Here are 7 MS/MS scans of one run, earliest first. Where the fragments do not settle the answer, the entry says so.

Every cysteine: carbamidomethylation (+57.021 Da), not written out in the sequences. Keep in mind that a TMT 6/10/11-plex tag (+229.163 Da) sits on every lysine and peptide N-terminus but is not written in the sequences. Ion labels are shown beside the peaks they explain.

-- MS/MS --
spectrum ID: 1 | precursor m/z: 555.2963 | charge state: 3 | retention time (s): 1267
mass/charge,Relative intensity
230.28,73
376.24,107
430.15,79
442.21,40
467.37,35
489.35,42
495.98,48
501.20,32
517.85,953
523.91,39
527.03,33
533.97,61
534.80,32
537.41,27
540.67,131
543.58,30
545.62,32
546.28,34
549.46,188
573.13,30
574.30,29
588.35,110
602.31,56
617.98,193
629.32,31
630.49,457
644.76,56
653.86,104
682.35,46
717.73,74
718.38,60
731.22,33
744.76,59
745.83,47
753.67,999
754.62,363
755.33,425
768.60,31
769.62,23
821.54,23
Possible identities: none found

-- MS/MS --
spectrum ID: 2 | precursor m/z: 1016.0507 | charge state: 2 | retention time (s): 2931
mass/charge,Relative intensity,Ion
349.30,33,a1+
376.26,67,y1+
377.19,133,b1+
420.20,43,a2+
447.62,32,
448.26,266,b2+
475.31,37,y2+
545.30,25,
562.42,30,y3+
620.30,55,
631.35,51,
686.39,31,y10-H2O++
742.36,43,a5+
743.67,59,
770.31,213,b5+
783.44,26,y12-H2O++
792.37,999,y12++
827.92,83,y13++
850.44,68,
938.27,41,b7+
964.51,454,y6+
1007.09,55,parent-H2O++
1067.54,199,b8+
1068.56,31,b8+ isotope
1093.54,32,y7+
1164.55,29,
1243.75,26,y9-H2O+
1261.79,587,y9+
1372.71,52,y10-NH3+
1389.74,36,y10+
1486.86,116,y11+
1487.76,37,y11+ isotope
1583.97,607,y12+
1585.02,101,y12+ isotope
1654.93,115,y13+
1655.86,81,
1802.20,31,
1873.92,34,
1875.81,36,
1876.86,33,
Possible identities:
1) FAPPQPAEPW[+31.9898]SSVK (strong)

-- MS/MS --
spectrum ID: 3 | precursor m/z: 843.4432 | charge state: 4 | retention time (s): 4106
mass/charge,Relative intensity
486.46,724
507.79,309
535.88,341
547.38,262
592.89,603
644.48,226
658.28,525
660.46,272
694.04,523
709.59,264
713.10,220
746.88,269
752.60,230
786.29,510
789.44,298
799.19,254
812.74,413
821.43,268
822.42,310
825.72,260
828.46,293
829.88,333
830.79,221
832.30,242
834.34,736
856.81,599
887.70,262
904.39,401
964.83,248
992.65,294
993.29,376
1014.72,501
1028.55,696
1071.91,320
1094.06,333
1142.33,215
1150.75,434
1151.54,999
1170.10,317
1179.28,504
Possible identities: unidentified

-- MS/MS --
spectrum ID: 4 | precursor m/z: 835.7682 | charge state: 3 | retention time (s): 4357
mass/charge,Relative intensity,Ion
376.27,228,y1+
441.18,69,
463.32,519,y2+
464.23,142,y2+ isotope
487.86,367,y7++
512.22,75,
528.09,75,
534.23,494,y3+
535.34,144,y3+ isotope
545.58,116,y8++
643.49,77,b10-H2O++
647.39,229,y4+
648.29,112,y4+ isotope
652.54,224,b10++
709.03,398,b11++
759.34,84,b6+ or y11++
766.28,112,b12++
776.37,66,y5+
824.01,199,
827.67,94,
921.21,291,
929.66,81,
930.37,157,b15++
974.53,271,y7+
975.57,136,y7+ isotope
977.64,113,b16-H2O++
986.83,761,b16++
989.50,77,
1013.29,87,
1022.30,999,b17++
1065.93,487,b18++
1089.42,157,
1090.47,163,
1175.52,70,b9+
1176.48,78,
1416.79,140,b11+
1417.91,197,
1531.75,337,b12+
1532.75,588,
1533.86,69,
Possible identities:
1) GQLGSSN[+0.9840]DWQLDPTELASK (strong)
2) GQ[+0.9840]LGSSNDWQLDPTELASK (very weak)
Same sequence; the site is what is uncertain.

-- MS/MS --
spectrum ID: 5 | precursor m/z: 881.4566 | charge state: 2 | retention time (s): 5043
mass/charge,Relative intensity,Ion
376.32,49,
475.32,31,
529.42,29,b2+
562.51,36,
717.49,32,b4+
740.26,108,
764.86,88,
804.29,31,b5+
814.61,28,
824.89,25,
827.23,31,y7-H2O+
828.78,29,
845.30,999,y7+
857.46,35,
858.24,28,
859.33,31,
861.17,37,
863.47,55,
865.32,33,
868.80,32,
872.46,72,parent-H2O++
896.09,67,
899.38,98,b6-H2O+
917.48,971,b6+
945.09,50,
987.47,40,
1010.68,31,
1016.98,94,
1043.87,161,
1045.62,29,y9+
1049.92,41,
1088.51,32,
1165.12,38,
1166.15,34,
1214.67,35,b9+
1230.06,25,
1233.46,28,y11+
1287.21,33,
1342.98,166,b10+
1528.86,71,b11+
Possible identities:
1) WLSTSIPEAQWQS (very strong)

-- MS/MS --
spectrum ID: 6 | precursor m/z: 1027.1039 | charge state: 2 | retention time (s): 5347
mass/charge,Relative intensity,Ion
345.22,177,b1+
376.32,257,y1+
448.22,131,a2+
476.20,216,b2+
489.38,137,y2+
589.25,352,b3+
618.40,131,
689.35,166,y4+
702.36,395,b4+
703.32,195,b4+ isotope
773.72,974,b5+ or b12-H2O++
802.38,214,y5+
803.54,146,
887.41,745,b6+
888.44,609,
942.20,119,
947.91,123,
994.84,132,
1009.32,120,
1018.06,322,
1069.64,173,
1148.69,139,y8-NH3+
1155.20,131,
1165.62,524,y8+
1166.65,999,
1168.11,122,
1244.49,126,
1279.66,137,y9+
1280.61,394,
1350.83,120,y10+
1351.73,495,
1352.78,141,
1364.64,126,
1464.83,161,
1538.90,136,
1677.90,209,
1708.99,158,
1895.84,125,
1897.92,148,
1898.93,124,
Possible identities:
1) DMLLANPHELSLLK at M+1 (strong)
2) DMLLAN[+0.9840]PHELSLLK (very weak)
A deamidated peptide is hard to tell from a heavier isotope of the unmodified one.

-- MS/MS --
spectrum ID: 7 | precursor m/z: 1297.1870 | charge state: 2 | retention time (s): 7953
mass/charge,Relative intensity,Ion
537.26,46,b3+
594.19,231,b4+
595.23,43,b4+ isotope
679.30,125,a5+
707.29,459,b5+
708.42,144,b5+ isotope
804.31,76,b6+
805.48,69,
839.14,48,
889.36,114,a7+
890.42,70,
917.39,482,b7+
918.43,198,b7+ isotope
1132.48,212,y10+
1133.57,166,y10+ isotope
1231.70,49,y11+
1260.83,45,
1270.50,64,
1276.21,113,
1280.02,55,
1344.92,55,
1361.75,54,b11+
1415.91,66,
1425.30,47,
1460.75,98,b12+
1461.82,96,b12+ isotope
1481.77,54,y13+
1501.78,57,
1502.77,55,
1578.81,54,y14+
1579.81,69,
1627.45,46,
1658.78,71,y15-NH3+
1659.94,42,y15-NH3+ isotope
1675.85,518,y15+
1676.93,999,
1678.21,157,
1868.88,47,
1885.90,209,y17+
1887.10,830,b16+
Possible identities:
1) YSGGLPLPPSYVPVVMSELSDR at M+1 (strong)

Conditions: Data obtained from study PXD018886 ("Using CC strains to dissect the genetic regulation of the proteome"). Source species: Mus musculus. Protein digestion was performed with trypsin. Setup: Orbitrap Fusion Lumos, CID. Fragments were measured at unit resolution, so match them within 0.5 m/z.